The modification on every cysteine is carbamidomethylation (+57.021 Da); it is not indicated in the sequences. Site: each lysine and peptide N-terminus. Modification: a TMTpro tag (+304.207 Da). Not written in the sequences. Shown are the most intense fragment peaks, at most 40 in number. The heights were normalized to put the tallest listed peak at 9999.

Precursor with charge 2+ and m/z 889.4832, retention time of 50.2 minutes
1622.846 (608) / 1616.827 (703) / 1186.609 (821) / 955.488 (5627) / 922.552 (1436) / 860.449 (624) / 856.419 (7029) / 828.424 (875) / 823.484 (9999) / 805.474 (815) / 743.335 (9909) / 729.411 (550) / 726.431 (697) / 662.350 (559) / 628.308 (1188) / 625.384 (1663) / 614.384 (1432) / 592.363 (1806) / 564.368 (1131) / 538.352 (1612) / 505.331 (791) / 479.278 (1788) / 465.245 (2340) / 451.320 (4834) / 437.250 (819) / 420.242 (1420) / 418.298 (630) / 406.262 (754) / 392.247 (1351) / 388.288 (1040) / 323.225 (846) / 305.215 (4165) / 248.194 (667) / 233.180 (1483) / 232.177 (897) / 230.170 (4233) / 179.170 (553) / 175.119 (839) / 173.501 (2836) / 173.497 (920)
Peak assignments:
cleaved tag: 305.215
a1: 437.250
y1: 451.320
b1: 465.245
y2: 538.352
y3: 625.384
b2: 628.308
y4: 726.431
b3: 743.335
y5-18: 805.474
y5: 823.484
a4: 828.424
b4: 856.419
y6: 922.552
b5: 955.488
Possible sequences:
- CYDIVPTSSK: confident, 99%
Modifications: only the fixed ones
Chemical formula: C66[13C]14H130N14[15N]4O24S
Calculated monoisotopic mass: 1776.9577 Da
Error: -3.3 ppm
Intensity explained: 64%
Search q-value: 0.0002
Species: Rattus norvegicus
Neutral mass: 1776.952 Da

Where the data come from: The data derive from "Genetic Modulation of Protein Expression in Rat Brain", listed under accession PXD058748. Sample origin: Rattus norvegicus. Experimental condition: material: whole brain. enzyme=trypsin. Peptides were fragmented with HCD and the spectra were recorded on Orbitrap Fusion.